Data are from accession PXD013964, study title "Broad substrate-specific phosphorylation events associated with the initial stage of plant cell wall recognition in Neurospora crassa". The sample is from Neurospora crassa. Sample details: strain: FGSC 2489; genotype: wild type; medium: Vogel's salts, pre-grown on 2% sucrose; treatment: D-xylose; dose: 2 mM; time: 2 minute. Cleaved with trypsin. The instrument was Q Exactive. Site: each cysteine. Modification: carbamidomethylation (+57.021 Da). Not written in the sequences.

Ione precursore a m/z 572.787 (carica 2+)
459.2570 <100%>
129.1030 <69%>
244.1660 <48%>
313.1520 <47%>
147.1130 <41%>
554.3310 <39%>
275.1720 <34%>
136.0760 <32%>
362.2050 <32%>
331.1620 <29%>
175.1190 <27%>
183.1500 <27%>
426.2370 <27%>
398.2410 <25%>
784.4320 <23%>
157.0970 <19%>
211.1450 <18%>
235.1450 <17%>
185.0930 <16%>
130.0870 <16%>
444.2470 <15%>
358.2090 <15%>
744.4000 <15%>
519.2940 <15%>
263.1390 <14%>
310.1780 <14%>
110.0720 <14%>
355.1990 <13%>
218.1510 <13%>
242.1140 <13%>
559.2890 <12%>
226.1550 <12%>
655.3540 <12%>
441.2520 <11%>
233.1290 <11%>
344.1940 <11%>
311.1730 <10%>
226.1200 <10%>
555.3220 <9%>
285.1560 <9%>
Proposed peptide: LDGDPQLSGSR
How sure: moderate
Not ruled out: nothing close
Neutral mass: 1143.559 Da
Fragment annotation: y1 (175.12), y5 (519.29), y7 (744.40)